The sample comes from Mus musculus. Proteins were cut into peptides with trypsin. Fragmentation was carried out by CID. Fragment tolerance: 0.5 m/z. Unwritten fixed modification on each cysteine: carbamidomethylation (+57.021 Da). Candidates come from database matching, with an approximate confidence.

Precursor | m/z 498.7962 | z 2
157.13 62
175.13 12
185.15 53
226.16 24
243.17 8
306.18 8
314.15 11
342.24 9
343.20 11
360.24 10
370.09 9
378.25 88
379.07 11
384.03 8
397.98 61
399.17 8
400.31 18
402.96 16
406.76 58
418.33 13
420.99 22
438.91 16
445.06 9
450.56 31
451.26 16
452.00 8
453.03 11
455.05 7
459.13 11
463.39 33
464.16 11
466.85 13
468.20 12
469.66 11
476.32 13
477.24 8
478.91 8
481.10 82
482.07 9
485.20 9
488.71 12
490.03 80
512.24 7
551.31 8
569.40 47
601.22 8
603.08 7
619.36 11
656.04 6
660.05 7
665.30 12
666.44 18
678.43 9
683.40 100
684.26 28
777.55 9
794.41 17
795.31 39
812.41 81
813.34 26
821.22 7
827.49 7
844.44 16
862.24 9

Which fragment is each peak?
378.25 [y3 +PQK[Label:13C(6)]] | 512.24 [y4 +K[Label:13C(6)]] | 569.40 [y5 +G] | 683.40 [y6 +N] | 342.24 [y6++] | 812.41 [y7 +E] | 406.76 [y7++] | 463.39 [y8++ +L] | 185.15 [b2 +AL] | 314.15 [b3 +E] | 485.20 [b5 +NG] | 619.36 [b6 +K[Label:13C(6)]] | 844.44 [b8 +PQ] | 360.24 [y3-H2O] | 794.41 [y7-H2O] | 468.20 [b5-NH3] | 601.22 [b6-H2O] | 827.49 [b8-NH3] | 157.13 [a2] | 490.03 [prec-H2O++] | 379.07 [y3 isotope] | 684.26 [y6 isotope] | 813.34 [y7 isotope]

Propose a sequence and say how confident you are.
ALENGK[Label:13C(6)]PQK[Label:13C(6)] (firm)

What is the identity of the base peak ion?
m/z 683.40 corresponds to y6, i.e. the last 6 residues (NGKPQK), charge 1+.

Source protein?
Very long chain fatty acid elongase 4 (Elovl4, Q9EQC4), residues 297 to 305.

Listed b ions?
b2, b3, b5, b6 and b8.